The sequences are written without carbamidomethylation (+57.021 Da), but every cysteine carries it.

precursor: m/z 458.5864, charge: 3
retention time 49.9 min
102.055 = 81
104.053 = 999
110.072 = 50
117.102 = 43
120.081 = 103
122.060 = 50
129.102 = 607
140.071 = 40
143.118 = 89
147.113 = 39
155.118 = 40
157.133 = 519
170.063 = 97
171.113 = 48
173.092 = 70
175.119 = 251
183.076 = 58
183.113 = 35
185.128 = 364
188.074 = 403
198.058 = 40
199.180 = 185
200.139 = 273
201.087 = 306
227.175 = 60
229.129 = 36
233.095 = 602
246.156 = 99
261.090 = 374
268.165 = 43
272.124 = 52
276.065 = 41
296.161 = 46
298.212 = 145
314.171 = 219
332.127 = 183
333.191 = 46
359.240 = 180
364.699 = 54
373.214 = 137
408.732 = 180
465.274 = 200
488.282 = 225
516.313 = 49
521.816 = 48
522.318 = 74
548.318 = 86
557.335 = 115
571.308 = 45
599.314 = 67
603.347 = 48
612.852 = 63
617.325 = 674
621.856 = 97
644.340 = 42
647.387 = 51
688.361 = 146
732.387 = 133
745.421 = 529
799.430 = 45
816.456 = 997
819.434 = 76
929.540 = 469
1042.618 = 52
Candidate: MEAIIAKEELAR
Certainty: 99%
Calculated monoisotopic mass: 1372.7384 Da; Mass error: -0.8 ppm; Explained intensity: 77%; Bonds covered: 11 of 11; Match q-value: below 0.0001; Source protein: Ezrin a (ezra, A0A8C4NRF9); Residues: 419-430; Neutral mass: 1372.737 Da
Annotated peaks: y1 (175.119), y2 (246.156), y3 (359.240), y4 (488.282), y5 (617.325), y6 (745.421), y6^2+ (373.214), y7 (816.456), y7^2+ (408.732), y8 (929.540), y8^2+ (465.274), y9 (1042.618), y9^2+ (521.816), y10^2+ (557.335), y11^2+ (621.856), b2 (261.090), b3 (332.127), y2-17 (229.129), y5-18 (599.314), y6-17^2+ (364.699), y7-17 (799.430), y11-18^2+ (612.852), a2 (233.095), internal AI-28 (157.133), internal EA-28 (173.092), internal EA-18 (183.076), internal AI (185.128), internal II-28 (199.180), internal AK (200.139), internal EA (201.087), internal II (227.175), internal EAI-18 (296.161), internal AII (298.212), internal EAI (314.171), imm. E (102.055), imm. M (104.053)

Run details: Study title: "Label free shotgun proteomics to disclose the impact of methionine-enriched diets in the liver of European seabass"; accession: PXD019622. Origin (species): Dicentrarchus labrax. Sample conditions: material: liver; time: 85 days of feeding. The digesting enzyme was trypsin. Instrument | Q Exactive.